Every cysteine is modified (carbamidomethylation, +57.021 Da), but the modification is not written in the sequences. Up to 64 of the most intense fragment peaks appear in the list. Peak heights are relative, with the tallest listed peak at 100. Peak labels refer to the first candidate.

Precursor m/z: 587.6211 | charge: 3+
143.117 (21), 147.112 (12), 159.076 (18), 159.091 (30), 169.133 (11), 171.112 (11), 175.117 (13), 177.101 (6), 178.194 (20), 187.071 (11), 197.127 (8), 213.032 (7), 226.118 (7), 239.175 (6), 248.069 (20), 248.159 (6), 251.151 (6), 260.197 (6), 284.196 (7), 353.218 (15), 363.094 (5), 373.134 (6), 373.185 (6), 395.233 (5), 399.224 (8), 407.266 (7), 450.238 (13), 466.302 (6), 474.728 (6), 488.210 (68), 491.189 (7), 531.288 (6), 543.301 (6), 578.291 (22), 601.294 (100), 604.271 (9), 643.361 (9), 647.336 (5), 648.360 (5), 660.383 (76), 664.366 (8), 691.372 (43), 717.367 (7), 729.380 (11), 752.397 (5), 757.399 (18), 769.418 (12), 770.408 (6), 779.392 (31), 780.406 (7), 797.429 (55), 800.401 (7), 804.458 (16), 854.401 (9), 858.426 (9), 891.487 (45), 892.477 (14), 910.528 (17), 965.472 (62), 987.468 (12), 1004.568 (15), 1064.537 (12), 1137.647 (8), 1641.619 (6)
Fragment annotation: 175.12 is y1, 450.24 is y3, 660.38 is y5, 797.43 is y6, 399.22 is y6^2, 910.53 is y7, 1137.65 is y9, 757.40 is y12^2, 248.07 is b2, 363.09 is b3, 643.36 is y5-17, 780.41 is y6-17, 691.37 is y11-17^2, 491.19 is internal DNFN
Leading candidate: SCDNFNLLHPIFQR - 99%
Modified residues: only the fixed ones
Monoisotopic mass: 1759.8464 Da
Precursor error: -2.8 ppm
Explained intensity: 28%
Protein: Bridge-like lipid transfer protein family member 3B (BLTP3B, A0JNW5)
Taxon: Homo sapiens
Order not fixed by the main ion series: S1-C2, N4-F5, N6-L7, P10-I11, F12-Q13
Probably co-isolated: RTDDIPVWDQEFLK (3+, m/z 587.96): 147.11 is y1, 260.20 is y2, 407.27 is y3, 488.21 is b4, 601.29 is b5, 664.37 is y5, 779.39 is y6, 965.47 is y7, 1064.54 is y8

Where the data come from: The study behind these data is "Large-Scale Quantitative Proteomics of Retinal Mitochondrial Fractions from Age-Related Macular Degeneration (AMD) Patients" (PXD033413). The analysed material came from Homo sapiens. Sample details: material: retinal pigment epithelium, organelle-enriched fraction; clinical group: early AMD (Minnesota Grading System stage 2). Protease for the digest: trypsin. The spectra were recorded on Orbitrap Fusion Lumos.